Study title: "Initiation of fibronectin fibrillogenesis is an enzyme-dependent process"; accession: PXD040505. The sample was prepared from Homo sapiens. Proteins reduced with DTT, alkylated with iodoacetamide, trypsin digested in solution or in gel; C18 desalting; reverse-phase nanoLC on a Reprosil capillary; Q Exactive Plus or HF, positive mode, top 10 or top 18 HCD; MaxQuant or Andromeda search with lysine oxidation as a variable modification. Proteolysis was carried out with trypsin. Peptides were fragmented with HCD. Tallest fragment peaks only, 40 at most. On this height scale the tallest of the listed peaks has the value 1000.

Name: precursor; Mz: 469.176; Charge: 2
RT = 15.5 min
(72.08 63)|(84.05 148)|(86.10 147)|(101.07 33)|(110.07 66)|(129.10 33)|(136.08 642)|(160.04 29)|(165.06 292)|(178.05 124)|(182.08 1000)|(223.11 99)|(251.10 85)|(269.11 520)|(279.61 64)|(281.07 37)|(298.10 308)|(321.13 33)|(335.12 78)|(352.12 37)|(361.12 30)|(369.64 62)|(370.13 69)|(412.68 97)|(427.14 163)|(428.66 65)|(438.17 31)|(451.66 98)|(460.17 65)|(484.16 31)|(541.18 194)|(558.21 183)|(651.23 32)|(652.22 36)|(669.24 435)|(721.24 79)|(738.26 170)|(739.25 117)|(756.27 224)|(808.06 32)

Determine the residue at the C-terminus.
Tyrosine, symbol Y.

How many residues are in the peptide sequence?
Its length is 8 residues.

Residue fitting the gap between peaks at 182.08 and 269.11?
The gap amounts to 87.03; the matching residue is serine (S) at residue mass 87.03.

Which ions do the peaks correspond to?
182.08: y1
136.08: Y immonium
269.11: y2
669.24: b6
298.10: b2
756.27: b7
541.18: b5
738.26: b7-H2O
427.14: b3
84.05: E-H2O immonium
739.25: b7-NH3
251.10: y2-H2O
335.12: b6(2+)
370.13: b7-NH3(2+)
110.07: H immonium
460.17: precursor-H2O(2+)
369.64: b7-H2O(2+)
652.22: b6-NH3
101.07: Q immonium
651.23: b6-H2O
484.16: b4

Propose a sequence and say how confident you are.
C(cam)HEGGQSY
Certainty: 99%
Alternative assignments: nothing close

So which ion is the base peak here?
m/z: 182.08 | Ion: y1 | Description: the last residue (Y), charge 1+

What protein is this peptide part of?
Fibronectin (FN1, P02751), residues 141 to 148.